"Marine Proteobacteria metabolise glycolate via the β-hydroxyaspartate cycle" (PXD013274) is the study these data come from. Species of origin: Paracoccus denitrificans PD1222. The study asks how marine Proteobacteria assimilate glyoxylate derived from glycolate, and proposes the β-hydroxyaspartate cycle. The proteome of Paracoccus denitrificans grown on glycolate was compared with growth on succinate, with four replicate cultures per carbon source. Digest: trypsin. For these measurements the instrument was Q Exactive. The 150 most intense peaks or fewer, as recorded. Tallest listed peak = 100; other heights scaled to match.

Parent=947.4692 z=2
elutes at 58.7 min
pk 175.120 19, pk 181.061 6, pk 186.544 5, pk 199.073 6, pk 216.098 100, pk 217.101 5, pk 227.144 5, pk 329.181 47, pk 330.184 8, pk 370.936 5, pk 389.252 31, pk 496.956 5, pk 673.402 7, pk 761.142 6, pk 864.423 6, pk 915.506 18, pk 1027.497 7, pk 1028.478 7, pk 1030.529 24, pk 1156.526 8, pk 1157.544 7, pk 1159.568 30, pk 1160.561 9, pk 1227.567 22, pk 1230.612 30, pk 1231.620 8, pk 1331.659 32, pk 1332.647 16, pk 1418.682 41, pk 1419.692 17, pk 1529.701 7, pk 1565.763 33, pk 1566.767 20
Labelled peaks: {"175.120": "y1 +R", "389.252": "y3 +TI", "673.402": "y6 +NAV", "915.506": "y8 +NQ", "1030.529": "y9 +D", "1159.568": "y10 +E", "1230.612": "y11 +A", "1331.659": "y12 +T", "1418.682": "y13 +S", "1565.763": "y14 +F", "216.098": "b2 +SQ", "329.181": "b3 +I", "199.073": "b2-NH3", "217.101": "b2 iso1", "330.184": "b3 iso1", "1160.561": "y10 iso1", "1231.620": "y11 iso1", "1419.692": "y13 iso1", "1566.767": "y14 iso1"}
Plausible peptides:
* SQIFSTAEDNQNAVTIR - 0.99
Modified residues: none
Chemical formula: C79H128N24O30
Calculated monoisotopic mass: 1892.9228 Da
Precursor mass error: +0.5 ppm
Protein: Chaperone protein DnaK (dnaK, A1B4E9)
Residues: 419-435
Protein's organism: Paracoccus denitrificans
Precursor neutral mass: 1892.924 Da
Order not fixed by the main ion series: S1-Q2, N10-Q11, N12-V14, T15-I16